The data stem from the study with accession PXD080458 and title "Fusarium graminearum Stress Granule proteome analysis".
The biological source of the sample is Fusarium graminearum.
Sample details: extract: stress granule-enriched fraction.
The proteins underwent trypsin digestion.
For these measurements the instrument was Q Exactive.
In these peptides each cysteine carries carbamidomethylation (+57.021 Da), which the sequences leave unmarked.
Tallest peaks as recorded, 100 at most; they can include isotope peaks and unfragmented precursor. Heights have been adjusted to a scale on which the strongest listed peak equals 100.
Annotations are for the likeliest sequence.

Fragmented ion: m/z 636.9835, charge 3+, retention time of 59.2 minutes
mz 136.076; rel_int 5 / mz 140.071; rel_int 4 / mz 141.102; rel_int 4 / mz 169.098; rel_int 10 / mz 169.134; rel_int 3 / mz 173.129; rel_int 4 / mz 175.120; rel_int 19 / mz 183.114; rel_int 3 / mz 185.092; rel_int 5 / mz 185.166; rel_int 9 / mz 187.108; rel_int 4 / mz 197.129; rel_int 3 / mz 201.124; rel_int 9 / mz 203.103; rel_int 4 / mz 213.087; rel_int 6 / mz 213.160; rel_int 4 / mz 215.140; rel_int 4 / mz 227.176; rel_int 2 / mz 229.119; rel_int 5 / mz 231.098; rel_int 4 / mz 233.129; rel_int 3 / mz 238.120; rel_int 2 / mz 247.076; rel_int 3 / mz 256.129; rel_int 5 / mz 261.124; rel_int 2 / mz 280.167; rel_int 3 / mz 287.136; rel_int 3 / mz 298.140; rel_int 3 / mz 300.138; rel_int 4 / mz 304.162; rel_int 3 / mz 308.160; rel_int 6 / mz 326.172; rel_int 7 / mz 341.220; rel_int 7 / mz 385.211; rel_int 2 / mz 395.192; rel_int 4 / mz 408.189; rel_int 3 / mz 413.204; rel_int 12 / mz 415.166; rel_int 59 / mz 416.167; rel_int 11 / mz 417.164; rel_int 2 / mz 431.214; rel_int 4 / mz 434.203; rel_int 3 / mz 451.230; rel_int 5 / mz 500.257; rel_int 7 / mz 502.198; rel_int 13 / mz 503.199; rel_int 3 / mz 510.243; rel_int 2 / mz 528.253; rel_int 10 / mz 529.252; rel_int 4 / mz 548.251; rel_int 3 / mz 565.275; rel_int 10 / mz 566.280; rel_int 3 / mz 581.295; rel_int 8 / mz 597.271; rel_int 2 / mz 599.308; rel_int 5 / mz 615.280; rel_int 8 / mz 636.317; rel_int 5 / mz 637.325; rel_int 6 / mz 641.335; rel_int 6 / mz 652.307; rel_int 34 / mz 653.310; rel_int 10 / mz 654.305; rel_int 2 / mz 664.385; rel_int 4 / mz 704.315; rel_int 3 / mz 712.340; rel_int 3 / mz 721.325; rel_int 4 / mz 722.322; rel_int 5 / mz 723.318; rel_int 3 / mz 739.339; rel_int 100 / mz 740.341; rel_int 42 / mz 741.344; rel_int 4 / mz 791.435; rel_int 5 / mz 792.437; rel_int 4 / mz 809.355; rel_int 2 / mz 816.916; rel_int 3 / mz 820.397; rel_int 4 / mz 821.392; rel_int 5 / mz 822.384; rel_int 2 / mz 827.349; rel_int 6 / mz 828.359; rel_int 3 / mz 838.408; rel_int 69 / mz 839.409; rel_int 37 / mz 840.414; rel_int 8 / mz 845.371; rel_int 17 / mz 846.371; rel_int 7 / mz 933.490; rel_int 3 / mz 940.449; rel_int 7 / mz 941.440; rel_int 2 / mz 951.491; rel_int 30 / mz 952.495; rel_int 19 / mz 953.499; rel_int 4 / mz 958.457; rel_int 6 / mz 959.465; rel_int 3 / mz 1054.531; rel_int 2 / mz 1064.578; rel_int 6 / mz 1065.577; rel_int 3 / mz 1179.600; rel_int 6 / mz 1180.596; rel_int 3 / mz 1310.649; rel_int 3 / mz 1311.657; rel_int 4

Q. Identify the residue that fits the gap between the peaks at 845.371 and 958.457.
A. The gap is 113.086, which matches leucine or isoleucine (L/I), residue mass 113.084.

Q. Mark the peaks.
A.
m/z 175.120: y1
m/z 304.162: y2
m/z 451.230: y3
m/z 565.275: y4
m/z 652.307: y5
m/z 739.339: y6
m/z 838.408: y7
m/z 951.491: y8
m/z 1064.578: y9
m/z 1179.600: y10
m/z 1310.649: y11
m/z 231.098: b2
m/z 431.214: b4
m/z 599.308: b6
m/z 845.371: b8
m/z 958.457: b9
m/z 287.136: y2-NH3
m/z 434.203: y3-NH3
m/z 548.251: y4-NH3
m/z 721.325: y6-H2O
m/z 820.397: y7-H2O
m/z 933.490: y8-H2O
m/z 213.087: b2-H2O
m/z 326.172: b3-H2O
m/z 413.204: b4-H2O
m/z 581.295: b6-H2O
m/z 712.340: b7-H2O
m/z 940.449: b9-H2O
m/z 203.103: a2
m/z 141.102: PA-CO internal
m/z 169.098: PA internal
m/z 173.129: LS-CO internal
m/z 183.114: LS-H2O internal
m/z 185.092: SP internal
m/z 185.166: LV-CO internal
m/z 187.108: VS internal
m/z 197.129: TL-H2O internal
m/z 201.124: LS internal
m/z 213.160: LV internal
m/z 215.140: TL internal
m/z 227.176: IL internal
m/z 229.119: DI internal
m/z 238.120: SPA-H2O internal
m/z 247.076: MD internal
m/z 256.129: SPA internal
m/z 300.138: PAM internal
m/z 415.166: PAMD internal
m/z 528.253: PAMDI internal
m/z 641.335: PAMDIL internal
m/z 416.167: PAMD internal M+1
m/z 529.252: PAMDI internal M+1
m/z 566.280: y4 M+1
m/z 653.310: y5 M+1
m/z 740.341: y6 M+1
m/z 741.344: y6 M+2
m/z 839.409: y7 M+1
m/z 840.414: y7 M+2
m/z 846.371: b8 M+1
m/z 952.495: y8 M+1
m/z 953.499: y8 M+2
m/z 959.465: b9 M+1
m/z 1065.577: y9 M+1
m/z 1180.596: y10 M+1
m/z 1311.657: y11 M+1

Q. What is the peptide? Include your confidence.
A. ETLSPAMDILVSSNFER (very high)

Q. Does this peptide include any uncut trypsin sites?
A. No missed sites.